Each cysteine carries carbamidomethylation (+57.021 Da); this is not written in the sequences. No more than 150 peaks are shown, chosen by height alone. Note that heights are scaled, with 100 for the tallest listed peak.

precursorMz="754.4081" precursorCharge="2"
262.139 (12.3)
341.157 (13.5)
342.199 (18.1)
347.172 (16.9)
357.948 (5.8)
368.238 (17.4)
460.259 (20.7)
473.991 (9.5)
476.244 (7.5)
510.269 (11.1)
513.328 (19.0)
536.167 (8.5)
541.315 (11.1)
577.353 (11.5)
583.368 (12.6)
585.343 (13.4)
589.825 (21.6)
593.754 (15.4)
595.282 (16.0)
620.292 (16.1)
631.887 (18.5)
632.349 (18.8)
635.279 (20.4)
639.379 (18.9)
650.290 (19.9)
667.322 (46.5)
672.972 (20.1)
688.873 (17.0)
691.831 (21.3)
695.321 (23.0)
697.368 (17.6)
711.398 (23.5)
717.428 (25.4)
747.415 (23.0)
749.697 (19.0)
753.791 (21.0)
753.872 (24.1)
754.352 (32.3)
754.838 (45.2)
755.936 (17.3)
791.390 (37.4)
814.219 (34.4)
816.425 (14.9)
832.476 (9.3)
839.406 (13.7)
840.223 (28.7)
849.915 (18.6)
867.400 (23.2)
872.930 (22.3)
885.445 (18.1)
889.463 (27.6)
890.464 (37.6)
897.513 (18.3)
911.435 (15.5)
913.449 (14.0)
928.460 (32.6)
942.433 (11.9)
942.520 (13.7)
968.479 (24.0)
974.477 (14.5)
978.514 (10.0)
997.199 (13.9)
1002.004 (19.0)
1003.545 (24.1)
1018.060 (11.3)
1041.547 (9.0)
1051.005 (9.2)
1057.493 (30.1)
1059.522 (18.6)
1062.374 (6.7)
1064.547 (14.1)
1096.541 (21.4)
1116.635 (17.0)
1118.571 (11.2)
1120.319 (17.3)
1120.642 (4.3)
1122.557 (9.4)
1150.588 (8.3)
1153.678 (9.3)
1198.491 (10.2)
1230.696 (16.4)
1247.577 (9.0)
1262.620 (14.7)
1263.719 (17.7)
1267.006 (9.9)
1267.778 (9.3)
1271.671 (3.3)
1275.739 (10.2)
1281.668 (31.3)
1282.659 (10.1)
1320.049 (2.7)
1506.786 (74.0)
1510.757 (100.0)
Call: IMFLLVDK[Lactyl]ETAR
Confidence: possible, 40%
Also possible: something else [possible, 60%]
Measured neutral mass: 1506.802 Da
Fragment matches:
476.244 y_4
632.349 y_10^2
688.873 y_11-H2O^2
717.428 b_6
791.390 y_6
832.476 b_7
890.464 y_7
1003.545 y_8
1116.635 y_9
1263.719 y_10

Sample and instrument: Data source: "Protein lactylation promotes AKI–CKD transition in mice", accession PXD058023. Material from Mus musculus was analysed. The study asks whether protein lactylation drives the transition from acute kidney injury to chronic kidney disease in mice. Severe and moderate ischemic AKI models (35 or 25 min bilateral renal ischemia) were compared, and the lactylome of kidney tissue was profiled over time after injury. Conditions of this sample: material: kidney. Digest: trypsin. The instrument used was timsTOF Pro. Peaks come from MaxQuant's processed lists, in which most multiply charged fragments are given as 1+.